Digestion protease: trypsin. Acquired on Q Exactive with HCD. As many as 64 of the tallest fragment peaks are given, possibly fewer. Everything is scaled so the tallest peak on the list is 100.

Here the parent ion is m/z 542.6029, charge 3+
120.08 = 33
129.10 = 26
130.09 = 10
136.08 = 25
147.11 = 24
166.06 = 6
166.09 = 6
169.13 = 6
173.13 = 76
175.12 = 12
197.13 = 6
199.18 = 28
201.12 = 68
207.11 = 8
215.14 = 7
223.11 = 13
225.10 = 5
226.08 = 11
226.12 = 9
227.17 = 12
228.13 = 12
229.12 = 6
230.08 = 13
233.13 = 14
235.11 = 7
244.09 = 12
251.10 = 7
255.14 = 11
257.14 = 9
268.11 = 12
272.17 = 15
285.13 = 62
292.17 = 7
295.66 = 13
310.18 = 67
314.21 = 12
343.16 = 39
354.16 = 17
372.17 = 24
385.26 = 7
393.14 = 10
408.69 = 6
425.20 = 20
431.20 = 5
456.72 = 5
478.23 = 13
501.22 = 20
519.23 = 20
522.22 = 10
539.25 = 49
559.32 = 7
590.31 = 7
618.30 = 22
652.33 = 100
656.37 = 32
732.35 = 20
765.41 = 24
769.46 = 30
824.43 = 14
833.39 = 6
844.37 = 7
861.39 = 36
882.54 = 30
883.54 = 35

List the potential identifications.
1. FHSFVNEIINDYK (prob. 99%)

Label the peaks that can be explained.
y1+ = 147.11 | y2+ = 310.18 | y3+ = 425.20 | y4+ = 539.25 | y5+ = 652.33 | y6+ = 765.41 | b2+ = 285.13 | b3+ = 372.17 | b4+ = 519.23 | b5+ = 618.30 | b6+ = 732.35 | b7+ = 861.39 | b7++ = 431.20 | y1-H2O+ = 129.10 | y1-NH3+ = 130.09 | y2-H2O+ = 292.17 | y4-NH3+ = 522.22 | b3-H2O+ = 354.16 | b4-H2O+ = 501.22 | b7-NH3+ = 844.37 | a2+ = 257.14 | a5+ = 590.31 | a7+ = 833.39 | int II-CO = 199.18 | int SF-CO = 207.11 | int HS = 225.10 | int NE-H2O = 226.08 | int II = 227.17 | int IN = 228.13 | int ND = 230.08 | int SF = 235.11 | int NE = 244.09 | int VNE = 343.16 | int NDY = 393.14 | immonium F = 120.08 | immonium Y = 136.08
Probable second peptide in the scan: TVILDGVLPR (2+, m/z 541.83): y1+ = 175.12 | b2+ = 201.12 | y2+ = 272.17 | b3+ = 314.21 | y3+ = 385.26 | y6+ = 656.37 | y7+ = 769.46 | y8+ = 882.54